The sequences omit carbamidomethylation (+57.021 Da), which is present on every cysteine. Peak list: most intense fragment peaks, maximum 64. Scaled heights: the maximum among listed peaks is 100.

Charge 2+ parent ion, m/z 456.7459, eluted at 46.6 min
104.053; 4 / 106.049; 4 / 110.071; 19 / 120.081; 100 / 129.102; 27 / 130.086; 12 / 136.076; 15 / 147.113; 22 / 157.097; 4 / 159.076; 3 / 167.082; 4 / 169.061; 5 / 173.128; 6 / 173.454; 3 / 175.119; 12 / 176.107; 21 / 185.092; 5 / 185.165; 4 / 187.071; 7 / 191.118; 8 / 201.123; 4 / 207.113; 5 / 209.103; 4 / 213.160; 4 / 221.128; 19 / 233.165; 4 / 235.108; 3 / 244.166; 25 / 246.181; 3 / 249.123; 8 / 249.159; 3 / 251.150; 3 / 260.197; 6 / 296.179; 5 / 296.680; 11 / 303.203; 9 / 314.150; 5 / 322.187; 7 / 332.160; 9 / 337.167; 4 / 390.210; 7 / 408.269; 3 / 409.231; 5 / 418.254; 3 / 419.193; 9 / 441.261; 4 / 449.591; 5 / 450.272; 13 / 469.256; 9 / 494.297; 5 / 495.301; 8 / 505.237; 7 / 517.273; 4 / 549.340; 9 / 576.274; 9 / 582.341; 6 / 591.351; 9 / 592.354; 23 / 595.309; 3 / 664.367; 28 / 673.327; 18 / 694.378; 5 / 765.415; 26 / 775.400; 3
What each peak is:
m/z 147.113: y1+
m/z 246.181: y2+
m/z 303.203: y3+
m/z 450.272: y4+
m/z 549.340: y5+
m/z 664.367: y6+
m/z 765.415: y7+
m/z 249.123: b2+
m/z 129.102: y1-H2O+
m/z 130.086: y1-NH3+
m/z 221.128: a2+
m/z 419.193: int. DVFG
m/z 120.081: imm(F)
Top hit: FTDVFGVK
ID confidence: near certain
Runners-up: n/a
Calculated monoisotopic mass: 911.4753 Da; Mass error: +2.2 ppm; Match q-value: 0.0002; Taxon: Sulfurospirillum multivorans; Precursor neutral mass: 911.477 Da; Order taken from the database: none

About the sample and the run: Species listed for the study: Sulfurospirillum multivorans and Sulfurospirillum cavolei NBRC 109482. Sample conditions: material: cells; extract: crude extract, short SDS gel cleanup. Digestion of the proteins employed trypsin. Which instrument and fragmentation? Orbitrap Fusion and HCD.